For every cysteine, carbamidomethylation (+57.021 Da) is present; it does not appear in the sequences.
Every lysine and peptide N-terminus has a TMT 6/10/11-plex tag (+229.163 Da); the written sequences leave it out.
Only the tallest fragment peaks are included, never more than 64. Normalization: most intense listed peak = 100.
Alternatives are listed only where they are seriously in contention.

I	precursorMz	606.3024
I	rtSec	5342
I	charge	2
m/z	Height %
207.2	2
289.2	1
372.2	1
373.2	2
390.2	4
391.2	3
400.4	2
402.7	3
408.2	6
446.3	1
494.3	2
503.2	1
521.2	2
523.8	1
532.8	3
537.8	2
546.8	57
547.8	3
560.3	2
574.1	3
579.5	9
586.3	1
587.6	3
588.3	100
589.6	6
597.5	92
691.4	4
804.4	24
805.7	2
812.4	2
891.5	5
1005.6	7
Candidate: AVCMISNST (99%)
Mods: only the fixed ones; Elemental formula: C46[13C]4H87N12[15N]O17S2; Calculated monoisotopic mass: 1210.5889 Da; Precursor mass error: +1.1 ppm; Explained intensity: 43%; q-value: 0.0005; Protein: Tubulin alpha chain (PAPYR_3322, A0ABQ8UMB2); Organism: Paratrimastix pyriformis; Residues the ladder does not order: A1-V2, S8-T9
Annotation:
- y2, 207.2
- y4-H2O, 390.2
- b2, 400.4
- y4, 408.2
- y5-H2O, 503.2
- y5, 521.2
- b3, 560.3
- p-H2O++, 597.5
- b4, 691.4
- b5, 804.4
- b6, 891.5
- b7, 1005.6

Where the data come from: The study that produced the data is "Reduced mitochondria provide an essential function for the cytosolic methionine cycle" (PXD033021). The biological source of the sample is Paratrimastix pyriformis. Proteins were cut into peptides with trypsin. Instrument and fragmentation method: Orbitrap Fusion, CID. Fragment tolerance: 0.5 m/z.